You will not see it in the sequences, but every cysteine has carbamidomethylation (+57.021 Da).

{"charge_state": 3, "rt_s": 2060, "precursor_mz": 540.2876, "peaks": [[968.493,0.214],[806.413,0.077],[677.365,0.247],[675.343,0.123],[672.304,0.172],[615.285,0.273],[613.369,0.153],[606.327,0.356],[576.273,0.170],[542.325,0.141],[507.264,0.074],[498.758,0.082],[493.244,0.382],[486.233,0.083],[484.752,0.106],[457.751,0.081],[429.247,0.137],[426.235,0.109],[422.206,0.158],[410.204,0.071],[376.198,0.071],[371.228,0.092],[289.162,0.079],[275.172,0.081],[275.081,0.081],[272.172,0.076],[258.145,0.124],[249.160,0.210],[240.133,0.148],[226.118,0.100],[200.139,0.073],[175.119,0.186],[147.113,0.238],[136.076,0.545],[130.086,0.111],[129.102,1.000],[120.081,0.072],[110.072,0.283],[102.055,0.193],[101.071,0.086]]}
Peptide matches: {"KLEKAENEALAM[Oxidation]QK": "99%"}
Elemental formula: C68H119N19O24S | Error: +0.8 ppm | Bonds covered: 8 of 13 | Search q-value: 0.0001 | Organism: Mus musculus | Observed mass: 1617.841 Da
Peaks accounted for:
129.102  y1-H2O
493.244  y4
606.327  y5
677.365  y6
147.113  y1
102.055  Imm-E
422.206  y3
613.369  y6-CH4SO
542.325  y5-CH4SO
429.247  y4-CH4SO
258.145  y2-NH3
130.086  y1-NH3
371.228  b3
101.071  Imm-Q
498.758  b9-NH3 2+
275.172  y2
806.413  y7
507.264  b9 2+

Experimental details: Taxon: Mus musculus. Recorded for this sample: genotype: wild type; material: kidney; extract: integral membrane fraction (carbonate-extracted); time: adult. enzyme=trypsin.